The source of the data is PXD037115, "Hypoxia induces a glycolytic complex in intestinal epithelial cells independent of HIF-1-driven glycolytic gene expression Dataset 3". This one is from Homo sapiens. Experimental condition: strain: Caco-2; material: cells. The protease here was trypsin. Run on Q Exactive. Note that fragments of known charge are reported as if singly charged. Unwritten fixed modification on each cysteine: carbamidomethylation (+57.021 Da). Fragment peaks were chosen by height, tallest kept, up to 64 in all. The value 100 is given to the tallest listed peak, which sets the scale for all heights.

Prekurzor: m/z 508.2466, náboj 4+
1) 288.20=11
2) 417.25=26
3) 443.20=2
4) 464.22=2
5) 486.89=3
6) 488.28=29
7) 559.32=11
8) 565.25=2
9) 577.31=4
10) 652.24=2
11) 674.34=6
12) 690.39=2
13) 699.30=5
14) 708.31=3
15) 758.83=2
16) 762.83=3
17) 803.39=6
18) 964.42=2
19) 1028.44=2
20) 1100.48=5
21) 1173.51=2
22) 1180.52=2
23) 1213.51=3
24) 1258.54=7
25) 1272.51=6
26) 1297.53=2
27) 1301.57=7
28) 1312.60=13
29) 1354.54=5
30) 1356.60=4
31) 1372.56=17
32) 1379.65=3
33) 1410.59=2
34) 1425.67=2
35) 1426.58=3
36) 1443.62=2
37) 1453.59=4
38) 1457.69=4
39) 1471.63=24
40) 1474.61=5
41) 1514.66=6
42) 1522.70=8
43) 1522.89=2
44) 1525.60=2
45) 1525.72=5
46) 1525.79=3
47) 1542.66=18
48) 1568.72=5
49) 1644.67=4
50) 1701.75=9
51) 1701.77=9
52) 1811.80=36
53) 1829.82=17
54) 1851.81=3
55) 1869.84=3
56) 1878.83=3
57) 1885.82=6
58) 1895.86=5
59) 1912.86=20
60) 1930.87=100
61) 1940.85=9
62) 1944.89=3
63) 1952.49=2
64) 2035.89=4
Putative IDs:
1. VTQDELKEVFEDAAEIR and a potassium ion in place of a proton (+37.956 Da), position not fixed by the fragments (prob. 90%)
Protein: Nucleolin (NCL, P19338) | Protein positions: 404-420 | Taxon: Homo sapiens
Assigned peaks:
1) 288.20=11 y2
2) 417.25=26 y3
3) 443.20=2 unknown
4) 464.22=2 unknown
5) 486.89=3 unknown
6) 488.28=29 y4
7) 559.32=11 y5
8) 565.25=2 unknown
9) 577.31=4 unknown
10) 652.24=2 unknown
11) 674.34=6 y6
12) 690.39=2 unknown
13) 699.30=5 unknown
14) 708.31=3 unknown
15) 758.83=2 unknown
16) 762.83=3 b13-H2O++
17) 803.39=6 y7
18) 964.42=2 unknown
19) 1028.44=2 unknown
20) 1100.48=5 unknown
21) 1173.51=2 unknown
22) 1180.52=2 unknown
23) 1213.51=3 unknown
24) 1258.54=7 unknown
25) 1272.51=6 unknown
26) 1297.53=2 unknown
27) 1301.57=7 unknown
28) 1312.60=13 unknown
29) 1354.54=5 unknown
30) 1356.60=4 b11
31) 1372.56=17 unknown
32) 1379.65=3 unknown
33) 1410.59=2 unknown
34) 1425.67=2 unknown
35) 1426.58=3 unknown
36) 1443.62=2 unknown
37) 1453.59=4 unknown
38) 1457.69=4 y12
39) 1471.63=24 b12
40) 1474.61=5 unknown
41) 1514.66=6 a13
42) 1522.70=8 unknown
43) 1522.89=2 unknown
44) 1525.60=2 unknown
45) 1525.72=5 unknown
46) 1525.79=3 unknown
47) 1542.66=18 b13
48) 1568.72=5 y13-H2O
49) 1644.67=4 unknown
50) 1701.75=9 unknown
51) 1701.77=9 y14
52) 1811.80=36 y15-H2O
53) 1829.82=17 y15
54) 1851.81=3 unknown
55) 1869.84=3 unknown
56) 1878.83=3 unknown
57) 1885.82=6 unknown
58) 1895.86=5 unknown
59) 1912.86=20 y16-H2O
60) 1930.87=100 y16
61) 1940.85=9 unknown
62) 1944.89=3 unknown
63) 1952.49=2 unknown
64) 2035.89=4 unknown